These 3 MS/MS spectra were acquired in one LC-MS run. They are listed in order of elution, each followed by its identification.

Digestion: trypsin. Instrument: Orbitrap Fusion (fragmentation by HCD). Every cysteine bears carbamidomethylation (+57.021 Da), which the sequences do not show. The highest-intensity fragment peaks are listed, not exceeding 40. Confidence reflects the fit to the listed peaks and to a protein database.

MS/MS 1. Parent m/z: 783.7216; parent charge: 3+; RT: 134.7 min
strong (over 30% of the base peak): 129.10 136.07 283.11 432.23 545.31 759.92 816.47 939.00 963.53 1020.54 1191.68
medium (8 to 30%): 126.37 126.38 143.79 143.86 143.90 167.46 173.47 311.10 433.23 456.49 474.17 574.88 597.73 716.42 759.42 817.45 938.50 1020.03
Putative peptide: M(ox)YYSGVDPTKDIFTGLIGPMK (0.90)
Explained peaks:
mz,ion
129.10,y1-H2O
136.07,Y immonium
283.11,a2
311.10,b2
432.23,y4
474.17,b3
545.31,y5
759.42,y14(2+)
816.47,y8
938.50,y18(2+)
939.00,y18(2+)+i
963.53,y9
1020.03,y19(2+)
1020.54,y19(2+)+i

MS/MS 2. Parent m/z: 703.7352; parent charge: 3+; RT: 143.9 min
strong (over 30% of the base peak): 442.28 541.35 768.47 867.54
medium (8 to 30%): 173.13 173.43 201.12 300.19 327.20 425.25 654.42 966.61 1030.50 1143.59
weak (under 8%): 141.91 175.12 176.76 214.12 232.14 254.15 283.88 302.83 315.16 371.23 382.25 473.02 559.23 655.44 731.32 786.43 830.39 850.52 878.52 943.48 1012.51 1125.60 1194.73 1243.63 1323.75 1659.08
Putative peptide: SLVATSQVEDLVVNLVPLGR (0.99)
Explained peaks:
mz,ion
173.13,a2
175.12,y1
201.12,b2
214.12,internal VN
232.14,y2
300.19,b3
315.16,internal SQV
327.20,internal VNL
371.23,b4
425.25,y4-NH3
442.28,y4
541.35,y5
654.42,y6
768.47,y7
786.43,b8
850.52,y8-NH3
867.54,y8
966.61,y9
1012.51,b10-H2O
1030.50,b10
1125.60,b11-H2O
1143.59,b11
1194.73,y11
1323.75,y12

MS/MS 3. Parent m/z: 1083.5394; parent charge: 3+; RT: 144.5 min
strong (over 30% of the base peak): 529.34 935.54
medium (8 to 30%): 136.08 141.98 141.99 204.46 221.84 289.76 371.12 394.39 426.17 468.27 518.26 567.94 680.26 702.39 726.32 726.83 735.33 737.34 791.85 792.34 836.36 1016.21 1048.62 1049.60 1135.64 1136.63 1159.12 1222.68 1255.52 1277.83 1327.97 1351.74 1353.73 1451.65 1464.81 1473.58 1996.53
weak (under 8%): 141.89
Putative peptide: GGVDDEM(ox)TLSAYITMALLESSLPATHPVVSK (0.85)
Explained peaks:
mz,ion
136.08,Y immonium
426.17,b5-H2O
468.27,y9(2+)
529.34,y5
935.54,y9
1048.62,y10
1135.64,y11
1222.68,y12
1255.52,b12
1351.74,y13
1451.65,b14-H2O
1464.81,y14